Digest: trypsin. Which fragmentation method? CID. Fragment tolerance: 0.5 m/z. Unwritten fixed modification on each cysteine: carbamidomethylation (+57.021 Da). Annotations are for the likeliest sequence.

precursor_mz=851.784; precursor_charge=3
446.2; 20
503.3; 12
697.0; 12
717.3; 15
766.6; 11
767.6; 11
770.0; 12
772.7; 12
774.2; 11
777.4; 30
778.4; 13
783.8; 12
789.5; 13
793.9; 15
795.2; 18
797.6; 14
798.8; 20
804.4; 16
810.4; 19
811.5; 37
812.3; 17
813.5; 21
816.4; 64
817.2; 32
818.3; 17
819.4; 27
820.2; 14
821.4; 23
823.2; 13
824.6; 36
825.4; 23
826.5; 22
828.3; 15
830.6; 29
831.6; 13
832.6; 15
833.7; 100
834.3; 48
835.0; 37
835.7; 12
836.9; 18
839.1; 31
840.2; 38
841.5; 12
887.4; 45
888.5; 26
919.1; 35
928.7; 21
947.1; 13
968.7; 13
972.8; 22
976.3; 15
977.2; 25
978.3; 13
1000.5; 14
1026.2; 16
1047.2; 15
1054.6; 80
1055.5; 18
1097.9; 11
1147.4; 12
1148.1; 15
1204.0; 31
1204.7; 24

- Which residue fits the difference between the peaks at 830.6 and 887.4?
  The gap amounts to 56.8; the matching residue is glycine (G) at residue mass 57.0.

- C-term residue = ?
  Lysine (K)

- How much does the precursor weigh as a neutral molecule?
  Neutral mass = 3 × (m/z − 1.00728) = 2552.330 Da.

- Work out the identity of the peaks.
  m/z 446.2: y4
m/z 503.3: y5
m/z 717.3: y7
m/z 830.6: y8
m/z 887.4: y9
m/z 1000.5: y10
m/z 774.2: b6
m/z 777.4: b14^2
m/z 834.3: b15^2
m/z 919.1: b17^2
m/z 1026.2: b19^2
m/z 1054.6: b20^2
m/z 1204.0: b23^2
m/z 813.5: y8-NH3
m/z 831.6: y8 isotope
m/z 888.5: y9 isotope

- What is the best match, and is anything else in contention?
  HCEEFAPALVTGQLLGLDVGSVLK - near certain

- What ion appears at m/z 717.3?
  mz=717.3; ion=y7; description=the last 7 residues (DVGSVLK), charge 1+

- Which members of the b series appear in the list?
  b6, b14, b15, b17, b19, b20 and b23.

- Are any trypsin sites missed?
  Missed cleavages: none.